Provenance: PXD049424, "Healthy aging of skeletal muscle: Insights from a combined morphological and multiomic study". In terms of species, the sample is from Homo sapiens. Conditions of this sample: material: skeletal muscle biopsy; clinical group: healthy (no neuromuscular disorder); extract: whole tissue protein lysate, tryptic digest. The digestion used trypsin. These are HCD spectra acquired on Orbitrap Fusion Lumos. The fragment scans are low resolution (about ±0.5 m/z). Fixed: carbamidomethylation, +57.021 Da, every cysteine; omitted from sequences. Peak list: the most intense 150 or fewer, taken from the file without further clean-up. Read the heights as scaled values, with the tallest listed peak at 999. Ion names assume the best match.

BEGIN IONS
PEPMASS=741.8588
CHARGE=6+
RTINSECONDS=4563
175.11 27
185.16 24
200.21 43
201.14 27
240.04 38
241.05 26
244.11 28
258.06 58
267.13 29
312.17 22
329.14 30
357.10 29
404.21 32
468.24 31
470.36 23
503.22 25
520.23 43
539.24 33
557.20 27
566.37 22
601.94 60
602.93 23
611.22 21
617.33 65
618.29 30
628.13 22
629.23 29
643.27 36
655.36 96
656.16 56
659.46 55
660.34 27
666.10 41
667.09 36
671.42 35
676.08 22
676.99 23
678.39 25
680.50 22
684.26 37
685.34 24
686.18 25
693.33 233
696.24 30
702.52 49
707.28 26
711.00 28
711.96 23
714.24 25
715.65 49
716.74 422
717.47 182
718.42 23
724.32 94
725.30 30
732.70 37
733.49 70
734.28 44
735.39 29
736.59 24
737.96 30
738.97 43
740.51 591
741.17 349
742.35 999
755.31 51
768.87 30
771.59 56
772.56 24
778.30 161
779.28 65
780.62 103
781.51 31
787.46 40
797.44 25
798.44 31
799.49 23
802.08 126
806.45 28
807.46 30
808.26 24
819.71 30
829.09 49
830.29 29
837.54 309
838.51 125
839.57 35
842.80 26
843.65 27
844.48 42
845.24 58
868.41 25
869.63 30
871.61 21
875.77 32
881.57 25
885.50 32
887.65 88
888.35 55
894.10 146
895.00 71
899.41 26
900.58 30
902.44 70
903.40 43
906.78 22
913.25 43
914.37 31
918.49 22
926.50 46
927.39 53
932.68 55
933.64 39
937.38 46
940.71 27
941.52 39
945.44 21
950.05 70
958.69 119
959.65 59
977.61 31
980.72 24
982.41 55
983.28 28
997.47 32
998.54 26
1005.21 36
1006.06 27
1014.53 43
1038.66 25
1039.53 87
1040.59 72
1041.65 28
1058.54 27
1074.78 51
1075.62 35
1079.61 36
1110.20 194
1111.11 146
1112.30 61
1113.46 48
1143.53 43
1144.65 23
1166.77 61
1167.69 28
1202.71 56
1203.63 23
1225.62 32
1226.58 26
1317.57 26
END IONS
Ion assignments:
175.11 → y1
404.21 → y3
503.22 → y4
617.33 → y5
787.46 → y7
902.44 → y8
1039.53 → y9
520.23 → y9^2
1202.71 → y10
601.94 → y10^2
1317.57 → y11
659.46 → y11^2
780.62 → y13^2
837.54 → y14^2
894.10 → y15^2
958.69 → y16^2
267.13 → b2
1074.78 → b19^2
1110.20 → b20^2
1166.77 → b21^2
778.30 → b21^3
887.65 → b24^3
716.74 → b19^3 or y6
738.97 → precursor-H2O^6
618.29 → y5 isotope
903.40 → y8 isotope
1040.59 → y9 isotope
1203.63 → y10 isotope
First choice: HEAFESDLAAHQDRVEQIAAIAQELNELDYHDAVNVNDR
Est. probability: 98%
Mods: none | Calculated monoisotopic mass: 4445.0908 Da | Share of listed intensity explained: 27% | Bond coverage: 17 of 38 | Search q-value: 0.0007 | From protein: Alpha-actinin-2 (ACTN2, P35609) | Residues the ladder does not order: H1-E2, A3-A19, A22-Q23, E27-L28, A33-V34, N37-D38